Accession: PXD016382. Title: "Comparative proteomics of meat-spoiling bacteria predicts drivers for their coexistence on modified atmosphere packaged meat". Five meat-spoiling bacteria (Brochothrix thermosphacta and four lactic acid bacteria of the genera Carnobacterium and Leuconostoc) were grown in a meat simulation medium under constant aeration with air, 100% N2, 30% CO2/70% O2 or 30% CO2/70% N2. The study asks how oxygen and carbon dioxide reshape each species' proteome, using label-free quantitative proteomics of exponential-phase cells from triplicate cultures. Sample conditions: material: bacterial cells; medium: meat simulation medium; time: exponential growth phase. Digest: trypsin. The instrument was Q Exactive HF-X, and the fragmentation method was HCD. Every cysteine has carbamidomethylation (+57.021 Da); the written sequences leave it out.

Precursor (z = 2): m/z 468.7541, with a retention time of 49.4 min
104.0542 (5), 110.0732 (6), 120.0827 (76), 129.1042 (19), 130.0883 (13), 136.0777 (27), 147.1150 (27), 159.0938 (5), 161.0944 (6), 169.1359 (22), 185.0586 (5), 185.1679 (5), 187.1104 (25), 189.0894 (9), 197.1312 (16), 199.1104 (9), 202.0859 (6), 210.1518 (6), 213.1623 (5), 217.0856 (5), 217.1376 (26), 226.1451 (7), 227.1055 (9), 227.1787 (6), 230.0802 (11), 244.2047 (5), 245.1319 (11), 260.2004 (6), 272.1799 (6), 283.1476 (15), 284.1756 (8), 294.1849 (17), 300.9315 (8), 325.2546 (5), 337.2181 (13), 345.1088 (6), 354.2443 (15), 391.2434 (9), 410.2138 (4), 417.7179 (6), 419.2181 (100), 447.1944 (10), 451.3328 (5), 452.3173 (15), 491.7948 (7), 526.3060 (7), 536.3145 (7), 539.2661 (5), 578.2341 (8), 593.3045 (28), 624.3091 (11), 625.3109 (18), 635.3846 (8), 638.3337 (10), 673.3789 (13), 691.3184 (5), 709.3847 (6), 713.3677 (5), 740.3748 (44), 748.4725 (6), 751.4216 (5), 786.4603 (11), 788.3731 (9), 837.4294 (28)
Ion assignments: 104.0542 imm(M); 120.0827 imm(F); 129.1042 y(1)-H2O; 130.0883 y(1)-NH3; 147.1150 y(1); 169.1359 a(2); 197.1312 b(2); 217.1376 int PF-CO; 245.1319 int PF; 260.2004 y(2); 391.2434 y(3); 410.2138 y(7)-H2O 2+; 419.2181 y(7) 2+; 447.1944 int PFSD; 578.2341 int PFSDM; 593.3045 y(5); 691.3184 int PFSDML; 740.3748 y(6); 837.4294 y(7)
Peptide: VPFSDMLK
Reliability: confident
PTMs: none
Molecular formula: C43H69N9O12S
Theoretical neutral mass: 935.4786 Da
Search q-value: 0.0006